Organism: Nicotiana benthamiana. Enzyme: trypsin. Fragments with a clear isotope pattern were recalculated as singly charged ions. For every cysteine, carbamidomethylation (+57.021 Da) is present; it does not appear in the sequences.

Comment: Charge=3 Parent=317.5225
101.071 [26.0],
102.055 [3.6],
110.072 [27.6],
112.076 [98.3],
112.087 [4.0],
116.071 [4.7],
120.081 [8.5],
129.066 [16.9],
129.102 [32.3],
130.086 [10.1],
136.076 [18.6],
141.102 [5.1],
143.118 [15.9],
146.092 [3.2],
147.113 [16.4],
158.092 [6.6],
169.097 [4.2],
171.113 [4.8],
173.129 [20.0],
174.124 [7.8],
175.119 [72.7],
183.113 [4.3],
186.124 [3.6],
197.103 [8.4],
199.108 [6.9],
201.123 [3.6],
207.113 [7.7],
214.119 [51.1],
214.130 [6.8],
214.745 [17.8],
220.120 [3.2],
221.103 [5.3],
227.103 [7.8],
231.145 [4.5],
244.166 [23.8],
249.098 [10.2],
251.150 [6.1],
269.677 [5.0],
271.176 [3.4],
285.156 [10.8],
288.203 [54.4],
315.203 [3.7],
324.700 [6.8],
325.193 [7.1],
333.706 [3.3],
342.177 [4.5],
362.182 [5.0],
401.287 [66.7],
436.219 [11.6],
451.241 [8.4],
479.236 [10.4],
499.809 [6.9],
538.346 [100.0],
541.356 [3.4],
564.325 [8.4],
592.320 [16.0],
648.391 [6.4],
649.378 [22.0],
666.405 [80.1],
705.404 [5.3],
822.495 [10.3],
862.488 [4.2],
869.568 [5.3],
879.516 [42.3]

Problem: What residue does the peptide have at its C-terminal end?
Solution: R, that is, arginine.

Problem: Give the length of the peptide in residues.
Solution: 8 residues in total.

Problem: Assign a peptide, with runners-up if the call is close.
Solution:
* AGK(fo)QHLLR (fairly confident, 90%)

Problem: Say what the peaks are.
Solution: 101.071 (a2); 110.072 (imm H); 112.087 (imm R-NH3); 129.066 (b2); 158.092 (y1-NH3); 175.119 (y1); 186.124 (GK(fo)-CO internal); 207.113 (b4++); 214.119 (GK(fo) internal); 251.150 (HL internal); 269.677 (y4++); 271.176 (y2-NH3); 285.156 (b3); 288.203 (y2); 325.193 (y5-NH3++); 333.706 (y5++); 342.177 (GK(fo)Q internal); 401.287 (y3); 479.236 (GK(fo)QH internal); 538.346 (y4); 649.378 (y5-NH3); 666.405 (y5); 822.495 (y6); 862.488 (y7-NH3); 879.516 (y7)